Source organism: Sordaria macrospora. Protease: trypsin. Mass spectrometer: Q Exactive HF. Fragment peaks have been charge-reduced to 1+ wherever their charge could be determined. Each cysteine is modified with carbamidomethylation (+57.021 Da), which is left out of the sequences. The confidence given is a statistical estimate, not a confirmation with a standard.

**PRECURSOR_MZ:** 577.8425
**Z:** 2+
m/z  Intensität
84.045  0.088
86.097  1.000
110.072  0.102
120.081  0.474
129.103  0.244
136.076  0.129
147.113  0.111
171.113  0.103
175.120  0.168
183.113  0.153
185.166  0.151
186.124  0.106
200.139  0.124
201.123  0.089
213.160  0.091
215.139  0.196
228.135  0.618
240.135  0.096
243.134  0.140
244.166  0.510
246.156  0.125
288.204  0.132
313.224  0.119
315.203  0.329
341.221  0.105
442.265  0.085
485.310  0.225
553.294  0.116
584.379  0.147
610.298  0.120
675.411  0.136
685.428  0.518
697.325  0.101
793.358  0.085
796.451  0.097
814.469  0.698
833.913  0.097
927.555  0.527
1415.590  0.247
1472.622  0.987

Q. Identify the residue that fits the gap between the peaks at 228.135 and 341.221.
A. The gap equals 113.086 and corresponds to leucine or isoleucine (L/I), which has a residue mass of 113.084.

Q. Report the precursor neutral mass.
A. That works out to 1153.670 Da: (m/z − 1.00728) × 2.

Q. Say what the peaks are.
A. y1 +K at 147.113 | y2 +P at 244.166 | y3 +A at 315.203 | y5 +GL at 485.310 | y6 +V at 584.379 | y7 +T at 685.428 | y8 +E at 814.469 | y9 +L at 927.555 | b3 +AGV at 228.135 | b4 +L at 341.221 | y1-H2O at 129.103 | y8-H2O at 796.451 | a3 at 200.139 | a4 at 313.224 | int GL at 171.113 | int TV-H2O at 183.113 | int VL-CO at 185.166 | int TV at 201.123 | int VL at 213.160 | int LE-CO at 215.139 | int LE at 243.134 | E-H2O immonium at 84.045 | L/I immonium at 86.097

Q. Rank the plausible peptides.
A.
  AGVLETVGLAPK (0.99)

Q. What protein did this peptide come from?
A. Sterol 24-C-methyltransferase (SMACR_01214, A0A8S8ZPV5), residues 333 to 344.